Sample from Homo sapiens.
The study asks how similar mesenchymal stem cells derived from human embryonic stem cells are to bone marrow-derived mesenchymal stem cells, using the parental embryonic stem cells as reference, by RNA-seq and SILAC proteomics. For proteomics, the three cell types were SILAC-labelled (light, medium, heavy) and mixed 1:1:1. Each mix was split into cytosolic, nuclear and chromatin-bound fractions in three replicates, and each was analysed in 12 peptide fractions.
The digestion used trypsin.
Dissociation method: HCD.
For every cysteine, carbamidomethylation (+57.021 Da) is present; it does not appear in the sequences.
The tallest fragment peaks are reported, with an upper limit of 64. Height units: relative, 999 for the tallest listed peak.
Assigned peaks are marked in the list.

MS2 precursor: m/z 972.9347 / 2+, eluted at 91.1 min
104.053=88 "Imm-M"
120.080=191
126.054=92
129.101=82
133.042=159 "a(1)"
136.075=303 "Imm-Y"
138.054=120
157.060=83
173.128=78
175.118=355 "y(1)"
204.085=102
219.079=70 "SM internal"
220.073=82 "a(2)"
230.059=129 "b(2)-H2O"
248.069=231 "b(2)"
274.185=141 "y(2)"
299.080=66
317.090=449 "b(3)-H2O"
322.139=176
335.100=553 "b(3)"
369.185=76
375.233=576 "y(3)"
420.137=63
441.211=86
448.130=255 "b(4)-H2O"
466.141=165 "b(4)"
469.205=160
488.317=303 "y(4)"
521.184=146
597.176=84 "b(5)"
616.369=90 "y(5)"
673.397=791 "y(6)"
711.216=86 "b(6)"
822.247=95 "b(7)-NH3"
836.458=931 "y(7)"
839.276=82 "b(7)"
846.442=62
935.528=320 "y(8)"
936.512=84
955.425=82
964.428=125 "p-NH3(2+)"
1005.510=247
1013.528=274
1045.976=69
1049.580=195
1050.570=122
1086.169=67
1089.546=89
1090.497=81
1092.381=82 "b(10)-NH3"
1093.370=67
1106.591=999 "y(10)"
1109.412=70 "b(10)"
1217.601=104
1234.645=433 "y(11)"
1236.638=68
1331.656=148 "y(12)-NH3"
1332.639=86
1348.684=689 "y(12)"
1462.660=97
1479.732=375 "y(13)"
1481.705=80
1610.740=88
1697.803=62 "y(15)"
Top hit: CSSMMNQGNVYGQITVR
Match confidence: firm
Runners-up: none found
Modified residues: only the fixed ones; Mass error: -5.3 ppm; Share of listed intensity explained: 73%; Cleavages seen: 14 of 16; Source protein: Large ribosomal subunit protein mL45 (MRPL45, Q9BRJ2); Taxon: Homo sapiens